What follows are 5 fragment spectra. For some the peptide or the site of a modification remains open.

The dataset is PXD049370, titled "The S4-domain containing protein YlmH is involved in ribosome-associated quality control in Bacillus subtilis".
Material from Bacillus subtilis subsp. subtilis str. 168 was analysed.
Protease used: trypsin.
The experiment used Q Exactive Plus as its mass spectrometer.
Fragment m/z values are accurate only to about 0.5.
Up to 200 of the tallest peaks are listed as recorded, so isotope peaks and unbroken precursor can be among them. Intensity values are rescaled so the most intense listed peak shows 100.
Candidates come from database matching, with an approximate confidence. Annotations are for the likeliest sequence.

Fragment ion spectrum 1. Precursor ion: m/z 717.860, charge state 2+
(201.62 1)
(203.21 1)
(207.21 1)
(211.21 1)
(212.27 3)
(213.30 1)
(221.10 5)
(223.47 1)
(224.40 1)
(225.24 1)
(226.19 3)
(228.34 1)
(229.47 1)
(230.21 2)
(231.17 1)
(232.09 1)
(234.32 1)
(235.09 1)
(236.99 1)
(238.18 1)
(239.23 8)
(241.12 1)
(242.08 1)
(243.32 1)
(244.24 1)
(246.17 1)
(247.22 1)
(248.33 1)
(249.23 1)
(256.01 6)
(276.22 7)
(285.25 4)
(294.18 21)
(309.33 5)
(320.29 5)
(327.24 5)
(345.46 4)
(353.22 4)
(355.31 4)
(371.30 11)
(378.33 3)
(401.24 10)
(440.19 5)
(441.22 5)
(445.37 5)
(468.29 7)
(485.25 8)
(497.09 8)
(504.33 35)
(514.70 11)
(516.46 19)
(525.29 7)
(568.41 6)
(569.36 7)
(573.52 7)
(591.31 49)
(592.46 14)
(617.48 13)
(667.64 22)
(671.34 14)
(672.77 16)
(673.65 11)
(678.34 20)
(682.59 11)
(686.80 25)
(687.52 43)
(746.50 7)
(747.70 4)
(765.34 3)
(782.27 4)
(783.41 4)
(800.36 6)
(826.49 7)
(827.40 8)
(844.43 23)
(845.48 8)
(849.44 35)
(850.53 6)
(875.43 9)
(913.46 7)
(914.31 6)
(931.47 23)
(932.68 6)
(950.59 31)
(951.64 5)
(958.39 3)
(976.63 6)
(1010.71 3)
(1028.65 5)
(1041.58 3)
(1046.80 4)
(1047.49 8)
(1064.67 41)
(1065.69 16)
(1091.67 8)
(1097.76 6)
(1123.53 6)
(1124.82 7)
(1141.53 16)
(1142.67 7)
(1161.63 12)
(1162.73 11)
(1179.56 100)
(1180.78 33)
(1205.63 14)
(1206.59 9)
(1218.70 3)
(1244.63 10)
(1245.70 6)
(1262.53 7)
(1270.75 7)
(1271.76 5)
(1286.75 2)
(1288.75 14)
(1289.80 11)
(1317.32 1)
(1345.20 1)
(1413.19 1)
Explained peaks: y2 +FK at 294.18, y4 +PI at 504.33, y5 +S at 591.31, y7 +EE at 849.44, y8 +T at 950.59, y9 +N at 1064.67, y10 +D at 1179.56, b3 +(+26.02)-TKD at 371.30, b4 +N at 485.25, b7 +TEE at 844.43, b8 +S at 931.47, b9++ +P at 514.70, b10 +I at 1141.53, b11 +F at 1288.75, y2-H2O at 276.22, y9-NH3 at 1047.49, y10-H2O at 1161.63, b2-NH3 at 239.23, b3-H2O at 353.22, b4-NH3 at 468.29, b5-H2O at 568.41, b5-NH3 at 569.36, b7-H2O at 826.49, b7-NH3 at 827.40, b8-H2O at 913.46, b10-H2O at 1123.53, b11-H2O at 1270.75, y5 isotope at 592.46, b7 isotope at 845.48, y7 isotope at 850.53, y8 isotope at 951.64, y9 isotope at 1065.69, b10 isotope at 1142.67, y10-H2O isotope at 1162.73, b11 isotope at 1289.80
Putative IDs:
- (+26.02)-TKDNTEESPIFK - 0.35
- none of these - 0.65

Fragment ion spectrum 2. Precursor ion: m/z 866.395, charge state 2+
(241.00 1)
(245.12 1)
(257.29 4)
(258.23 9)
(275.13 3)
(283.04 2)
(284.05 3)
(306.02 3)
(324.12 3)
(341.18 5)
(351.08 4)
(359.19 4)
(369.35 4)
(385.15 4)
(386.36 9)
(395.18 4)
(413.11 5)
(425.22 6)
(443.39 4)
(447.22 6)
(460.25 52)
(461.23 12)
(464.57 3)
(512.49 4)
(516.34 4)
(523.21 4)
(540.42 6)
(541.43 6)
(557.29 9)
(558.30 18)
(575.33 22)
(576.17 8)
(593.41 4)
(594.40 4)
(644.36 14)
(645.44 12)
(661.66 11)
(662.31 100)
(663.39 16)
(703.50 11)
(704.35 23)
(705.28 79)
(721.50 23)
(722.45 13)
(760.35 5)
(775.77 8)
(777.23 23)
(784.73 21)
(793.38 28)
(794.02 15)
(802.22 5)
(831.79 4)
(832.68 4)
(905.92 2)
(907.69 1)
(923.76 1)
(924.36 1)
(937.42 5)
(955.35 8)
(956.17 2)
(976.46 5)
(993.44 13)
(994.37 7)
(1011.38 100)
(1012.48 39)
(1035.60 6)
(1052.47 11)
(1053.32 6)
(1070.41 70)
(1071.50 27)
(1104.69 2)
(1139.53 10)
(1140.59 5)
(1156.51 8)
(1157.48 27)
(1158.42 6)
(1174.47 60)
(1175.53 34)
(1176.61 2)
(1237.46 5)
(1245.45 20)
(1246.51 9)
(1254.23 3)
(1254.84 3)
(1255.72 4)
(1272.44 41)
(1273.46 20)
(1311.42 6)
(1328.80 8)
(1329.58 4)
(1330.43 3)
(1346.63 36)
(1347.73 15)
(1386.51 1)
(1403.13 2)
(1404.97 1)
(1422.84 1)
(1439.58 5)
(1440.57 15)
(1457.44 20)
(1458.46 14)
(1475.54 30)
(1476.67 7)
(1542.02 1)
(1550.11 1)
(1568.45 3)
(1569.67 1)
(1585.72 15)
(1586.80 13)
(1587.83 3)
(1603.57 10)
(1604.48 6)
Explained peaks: y2 +QK at 275.13, y4 +GQ at 460.25, y5 +N(+0.98) at 575.33, y6 +S at 662.31, y7 +D at 777.23, y9 +FS at 1011.38, y10 +Y at 1174.47, y11 +A at 1245.45, y12 +T at 1346.63, y13 +E at 1475.54, y14 +Q at 1603.57, b3 +KQE at 386.36, b5 +TA at 558.30, b6 +Y at 721.50, b8 +FS at 955.35, b9 +D at 1070.41, b10 +S at 1157.48, b11 +N(+0.98) at 1272.44, b13 +GQ at 1457.44, b14 +Q at 1585.72, y2-NH3 at 258.23, y3-H2O at 385.15, y5-H2O at 557.29, y6-H2O at 644.36, y7-NH3 at 760.35, y9-H2O at 993.44, y10-H2O at 1156.51, b5-H2O at 540.42, b6-H2O at 703.50, b6-NH3 at 704.35, b8-H2O at 937.42, b9-H2O at 1052.47, b10-H2O at 1139.53, b12-H2O at 1311.42, b13-H2O at 1439.58, b13-NH3 at 1440.57, b14++ or y14-H2O++ at 793.38, y4 isotope at 461.23, y5 isotope at 576.17, y6 isotope at 663.39, b6 isotope at 722.45, b8 isotope at 956.17, y9 isotope at 1012.48, b9 isotope at 1071.50, b10 isotope at 1158.42, y10 isotope at 1175.53, y11 isotope at 1246.51, b11 isotope at 1273.46, y12 isotope at 1347.73, b13 isotope at 1458.46, y13 isotope at 1476.67, b14 isotope at 1586.80, y14 isotope at 1604.48
Putative IDs:
- KQETAYFSDSN(+0.98)GQQK - 0.98
Intensity explained: 77% | Organism: Bacillus subtilis

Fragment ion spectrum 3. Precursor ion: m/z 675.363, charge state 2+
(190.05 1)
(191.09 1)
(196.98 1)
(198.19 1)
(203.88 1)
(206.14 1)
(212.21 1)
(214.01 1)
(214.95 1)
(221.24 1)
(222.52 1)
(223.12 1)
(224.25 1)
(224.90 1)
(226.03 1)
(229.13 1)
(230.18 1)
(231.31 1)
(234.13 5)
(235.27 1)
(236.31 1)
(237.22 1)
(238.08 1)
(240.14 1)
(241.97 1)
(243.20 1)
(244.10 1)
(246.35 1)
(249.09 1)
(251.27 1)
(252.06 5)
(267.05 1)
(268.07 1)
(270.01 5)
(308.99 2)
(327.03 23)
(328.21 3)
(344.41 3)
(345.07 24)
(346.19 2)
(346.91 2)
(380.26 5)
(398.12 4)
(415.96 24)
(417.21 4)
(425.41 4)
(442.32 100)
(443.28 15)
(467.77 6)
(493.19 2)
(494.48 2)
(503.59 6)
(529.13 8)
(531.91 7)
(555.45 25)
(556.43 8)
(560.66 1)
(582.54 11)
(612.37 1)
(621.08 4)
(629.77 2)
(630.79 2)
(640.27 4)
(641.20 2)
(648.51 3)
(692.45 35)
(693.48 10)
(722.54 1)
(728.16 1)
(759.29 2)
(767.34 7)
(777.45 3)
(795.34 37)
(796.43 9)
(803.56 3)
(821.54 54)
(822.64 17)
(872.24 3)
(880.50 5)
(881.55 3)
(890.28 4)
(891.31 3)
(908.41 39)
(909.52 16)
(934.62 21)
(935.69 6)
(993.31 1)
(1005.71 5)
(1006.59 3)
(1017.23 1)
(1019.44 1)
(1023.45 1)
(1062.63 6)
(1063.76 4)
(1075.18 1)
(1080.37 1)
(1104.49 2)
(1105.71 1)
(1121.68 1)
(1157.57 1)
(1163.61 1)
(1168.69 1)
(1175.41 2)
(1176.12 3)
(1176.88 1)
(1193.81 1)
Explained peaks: y4 at 442.32, y5 +I at 555.45, y6 +H at 692.45, y6++ at 346.91, y7 +E at 821.54, y8 +I at 934.62, y8++ at 467.77, y10 +GA at 1062.63, y10++ at 531.91, y11++ +T at 582.54, b4 at 345.07, b5 +A at 415.96, b6 +I at 529.13, b8 +EH at 795.34, b9 +I at 908.41, b11 +PV at 1104.49, b12 +A at 1175.41, y7-H2O at 803.56, b3-H2O at 270.01, b5-H2O at 398.12, b7-H2O at 640.27, b8-H2O at 777.45, a8 at 767.34, a9 at 880.50, b4-H2O or y3-H2O at 327.03, y4 isotope at 443.28, y5 isotope at 556.43, b7-H2O isotope at 641.20, y6 isotope at 693.48, b8 isotope at 796.43, y7 isotope at 822.64, b9 isotope at 909.52, y8 isotope at 935.69, y10 isotope at 1063.76
Putative IDs:
- (+27.99)-ASTGAIEHIPVAR - 0.90
Intensity explained: 84% | Organism: Bacillus subtilis

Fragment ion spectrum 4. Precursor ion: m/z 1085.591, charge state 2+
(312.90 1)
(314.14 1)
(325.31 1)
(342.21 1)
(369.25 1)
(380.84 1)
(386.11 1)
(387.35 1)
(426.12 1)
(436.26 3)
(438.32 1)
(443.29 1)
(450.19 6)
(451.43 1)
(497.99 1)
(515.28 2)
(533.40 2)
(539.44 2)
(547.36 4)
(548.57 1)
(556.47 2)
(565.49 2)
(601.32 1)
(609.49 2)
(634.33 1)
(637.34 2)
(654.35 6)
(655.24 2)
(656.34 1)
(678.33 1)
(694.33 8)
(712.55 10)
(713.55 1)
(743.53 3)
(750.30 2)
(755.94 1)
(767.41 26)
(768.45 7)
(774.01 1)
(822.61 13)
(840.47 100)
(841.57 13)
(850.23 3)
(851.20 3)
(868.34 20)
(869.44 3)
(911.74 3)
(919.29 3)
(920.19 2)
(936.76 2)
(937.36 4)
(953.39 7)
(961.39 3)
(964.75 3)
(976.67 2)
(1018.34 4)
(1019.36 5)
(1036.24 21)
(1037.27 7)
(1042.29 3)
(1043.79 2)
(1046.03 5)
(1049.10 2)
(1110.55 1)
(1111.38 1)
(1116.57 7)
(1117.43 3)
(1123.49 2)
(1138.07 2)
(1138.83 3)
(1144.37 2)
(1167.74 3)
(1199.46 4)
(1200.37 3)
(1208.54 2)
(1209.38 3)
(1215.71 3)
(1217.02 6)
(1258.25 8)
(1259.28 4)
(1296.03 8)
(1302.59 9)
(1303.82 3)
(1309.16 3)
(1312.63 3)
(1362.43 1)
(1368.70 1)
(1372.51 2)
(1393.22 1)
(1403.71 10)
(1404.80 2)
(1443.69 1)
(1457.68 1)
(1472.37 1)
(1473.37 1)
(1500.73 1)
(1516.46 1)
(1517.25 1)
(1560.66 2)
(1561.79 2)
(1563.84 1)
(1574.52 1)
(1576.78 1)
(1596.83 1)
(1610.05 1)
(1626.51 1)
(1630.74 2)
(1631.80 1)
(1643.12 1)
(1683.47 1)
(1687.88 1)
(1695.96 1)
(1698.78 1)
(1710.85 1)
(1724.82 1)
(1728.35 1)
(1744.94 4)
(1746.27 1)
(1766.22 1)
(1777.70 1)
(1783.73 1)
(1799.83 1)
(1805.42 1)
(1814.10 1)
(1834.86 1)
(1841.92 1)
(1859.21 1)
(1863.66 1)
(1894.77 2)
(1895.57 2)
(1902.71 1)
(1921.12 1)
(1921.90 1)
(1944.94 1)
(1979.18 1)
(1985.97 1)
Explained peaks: y6 at 743.53, y7 +P at 840.47, y8 +I at 953.39, y9 +Y at 1116.57, y10 +V at 1215.71, y11 +S at 1302.59, y12 +T at 1403.71, y15 +NNL at 1744.94, b6 at 654.35, b7 +L at 767.41, b8 +T at 868.34, y7-H2O at 822.61, b7-NH3 at 750.30, b8-H2O at 850.23, b8-NH3 at 851.20, b9-H2O at 937.36, b10-H2O at 1036.24, b11-H2O at 1199.46, b12-H2O at 1312.63, b6 isotope at 655.24, b7 isotope at 768.45, y7 isotope at 841.57, b8 isotope at 869.44, b10-H2O isotope at 1037.27, y9 isotope at 1117.43, b11-H2O isotope at 1200.37, y12 isotope at 1404.80
Putative IDs:
- (+27.99)-NVALNNLTSVYIPPIKEEK - 0.85
- none of these - 0.15
Intensity explained: 59% | Organism: Bacillus subtilis

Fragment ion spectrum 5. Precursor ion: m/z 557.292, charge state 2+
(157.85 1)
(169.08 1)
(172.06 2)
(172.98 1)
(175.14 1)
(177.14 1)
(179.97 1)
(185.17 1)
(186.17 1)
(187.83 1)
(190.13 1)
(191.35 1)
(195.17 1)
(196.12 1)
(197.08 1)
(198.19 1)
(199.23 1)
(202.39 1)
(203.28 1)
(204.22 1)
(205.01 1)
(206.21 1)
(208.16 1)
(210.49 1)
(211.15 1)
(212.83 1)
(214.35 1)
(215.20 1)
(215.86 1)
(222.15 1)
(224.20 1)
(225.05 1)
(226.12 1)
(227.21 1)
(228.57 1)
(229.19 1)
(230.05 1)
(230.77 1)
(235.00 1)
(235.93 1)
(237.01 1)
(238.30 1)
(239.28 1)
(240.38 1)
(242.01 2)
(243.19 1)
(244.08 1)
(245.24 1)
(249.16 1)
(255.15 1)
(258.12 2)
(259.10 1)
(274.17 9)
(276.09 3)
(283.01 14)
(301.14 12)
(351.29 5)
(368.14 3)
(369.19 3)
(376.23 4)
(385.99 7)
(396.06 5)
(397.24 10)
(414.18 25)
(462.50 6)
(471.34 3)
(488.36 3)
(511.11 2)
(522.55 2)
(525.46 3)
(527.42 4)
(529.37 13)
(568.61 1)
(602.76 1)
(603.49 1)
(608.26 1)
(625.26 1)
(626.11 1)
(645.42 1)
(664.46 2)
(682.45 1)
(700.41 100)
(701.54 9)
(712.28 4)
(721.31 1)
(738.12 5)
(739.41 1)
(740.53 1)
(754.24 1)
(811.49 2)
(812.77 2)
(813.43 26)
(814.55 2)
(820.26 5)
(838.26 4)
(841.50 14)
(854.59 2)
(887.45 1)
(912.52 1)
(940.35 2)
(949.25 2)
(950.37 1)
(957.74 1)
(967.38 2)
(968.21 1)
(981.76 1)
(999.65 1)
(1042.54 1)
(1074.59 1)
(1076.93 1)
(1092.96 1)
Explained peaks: y2 +EK at 276.09, y4 +LV at 488.36, y6 +PD at 700.41, y7 +L at 813.43, b3 +N(+0.98)GQ at 301.14, b4 +L at 414.18, b5 +P at 511.11, b9 at 967.38, y2-H2O at 258.12, b3-H2O at 283.01, b4-H2O at 396.06, b4-NH3 at 397.24, b8-H2O at 820.26, y6 isotope at 701.54, y7 isotope at 814.55, b9 isotope at 968.21
Putative IDs:
- N(+0.98)GQLPDLVEK - 0.90
- NGQ(+0.98)LPDLVEK - 0.10
The doubt is over which residue is modified.
Intensity explained: 61% | Organism: Bacillus subtilis